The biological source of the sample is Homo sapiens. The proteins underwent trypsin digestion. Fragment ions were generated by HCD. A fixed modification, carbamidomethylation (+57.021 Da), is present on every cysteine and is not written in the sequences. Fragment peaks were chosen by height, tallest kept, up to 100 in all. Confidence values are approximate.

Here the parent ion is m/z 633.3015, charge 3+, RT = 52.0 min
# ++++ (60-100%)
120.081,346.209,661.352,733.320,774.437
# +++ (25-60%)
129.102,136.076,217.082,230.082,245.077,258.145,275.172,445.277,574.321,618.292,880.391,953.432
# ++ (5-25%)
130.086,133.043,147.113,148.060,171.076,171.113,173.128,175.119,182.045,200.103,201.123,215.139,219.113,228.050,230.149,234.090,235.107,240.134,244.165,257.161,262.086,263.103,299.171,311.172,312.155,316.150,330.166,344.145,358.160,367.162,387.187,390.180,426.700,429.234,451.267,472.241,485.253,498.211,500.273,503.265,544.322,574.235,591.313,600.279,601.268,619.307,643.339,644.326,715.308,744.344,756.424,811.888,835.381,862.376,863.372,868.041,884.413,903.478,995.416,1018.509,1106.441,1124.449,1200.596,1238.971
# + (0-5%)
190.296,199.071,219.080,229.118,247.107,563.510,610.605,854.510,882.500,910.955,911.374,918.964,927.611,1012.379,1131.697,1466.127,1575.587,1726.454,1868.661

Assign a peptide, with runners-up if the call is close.
CTKLDDFDELSEVAQK
Confidence: 99%

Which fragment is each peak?
m/z 147.113: y1
m/z 275.172: y2
m/z 346.209: y3
m/z 445.277: y4
m/z 574.321: y5
m/z 661.352: y6
m/z 774.437: y7
m/z 903.478: y8
m/z 1018.509: y9
m/z 262.086: b2
m/z 390.180: b3
m/z 503.265: b4
m/z 618.292: b5
m/z 733.320: b6
m/z 367.162: b6^2
m/z 880.391: b7
m/z 995.416: b8
m/z 498.211: b8^2
m/z 1124.449: b9
m/z 129.102: y1-18
m/z 130.086: y1-17
m/z 257.161: y2-18
m/z 258.145: y2-17
m/z 643.339: y6-18
m/z 644.326: y6-17
m/z 756.424: y7-18
m/z 485.253: b4-18
m/z 600.279: b5-18
m/z 601.268: b5-17
m/z 715.308: b6-18
m/z 358.160: b6-18^2
m/z 862.376: b7-18
m/z 1106.441: b9-18
m/z 133.043: a1
m/z 234.090: a2
m/z 171.113: internal-VA
m/z 173.128: internal-LS-28
m/z 199.071: internal-SE-18
m/z 200.103: internal-AQ
m/z 201.123: internal-LS
m/z 217.082: internal-SE
m/z 229.118: internal-LD
m/z 230.149: internal-TK
m/z 235.107: internal-DF-28
m/z 245.077: internal-DE
m/z 263.103: internal-DF
m/z 299.171: internal-VAQ
m/z 312.155: internal-ELS-18
m/z 316.150: internal-SEV
m/z 330.166: internal-ELS
m/z 344.145: internal-LDD
m/z 387.187: internal-SEVA
m/z 429.234: internal-LSEV
m/z 472.241: internal-KLDD
m/z 120.081: immonium F
m/z 863.372: b7-18 isotope

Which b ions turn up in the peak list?
b2, b3, b4, b5, b6, b7, b8 and b9.

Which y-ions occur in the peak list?
y1, y2, y3, y4, y5, y6, y7, y8 and y9.